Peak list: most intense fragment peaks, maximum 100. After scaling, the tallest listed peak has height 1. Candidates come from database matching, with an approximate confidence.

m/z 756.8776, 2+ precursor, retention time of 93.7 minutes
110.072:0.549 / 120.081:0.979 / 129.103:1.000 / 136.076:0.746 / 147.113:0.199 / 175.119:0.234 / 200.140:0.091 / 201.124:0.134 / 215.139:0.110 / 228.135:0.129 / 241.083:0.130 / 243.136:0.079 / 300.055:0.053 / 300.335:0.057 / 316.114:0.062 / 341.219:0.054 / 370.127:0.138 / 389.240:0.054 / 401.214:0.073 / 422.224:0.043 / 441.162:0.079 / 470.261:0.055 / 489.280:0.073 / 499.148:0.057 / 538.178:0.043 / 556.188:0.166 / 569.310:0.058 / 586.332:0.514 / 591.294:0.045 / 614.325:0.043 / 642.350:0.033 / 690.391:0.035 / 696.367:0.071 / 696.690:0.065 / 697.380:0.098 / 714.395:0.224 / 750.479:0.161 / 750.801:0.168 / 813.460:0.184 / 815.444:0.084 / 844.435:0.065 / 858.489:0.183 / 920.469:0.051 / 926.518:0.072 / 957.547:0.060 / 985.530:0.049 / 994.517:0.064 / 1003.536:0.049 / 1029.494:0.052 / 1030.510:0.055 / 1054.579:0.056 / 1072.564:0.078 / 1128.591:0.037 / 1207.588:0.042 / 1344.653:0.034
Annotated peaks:
* 147.11 = y1
* 389.24 = y3
* 858.49 = y7
* 241.08 = b2
* 370.13 = b3
* 441.16 = b4
* 556.19 = b5
* 129.10 = y1-H2O
* 1054.58 = y9-H2O
* 538.18 = b5-H2O
Proposed sequence: (pyro)-QEEADVIQEVLEK
Est. probability: 90%
Modified residues: cyclisation to pyroglutamate on the N-terminus
Intensity explained: 25%
Bond coverage: 7 of 12
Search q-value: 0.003
Measured neutral mass: 1511.741 Da
Stretches of unproven order: Q1-E2, I7-V10, L11-E12

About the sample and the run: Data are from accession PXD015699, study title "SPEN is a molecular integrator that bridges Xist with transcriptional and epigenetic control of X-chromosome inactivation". Organism: Mus musculus. Conditions of this sample: material: nuclear extract; extract: GFP-trap immunoprecipitate. Cleavage enzyme: trypsin. Which instrument and fragmentation? Q Exactive HF-X and HCD.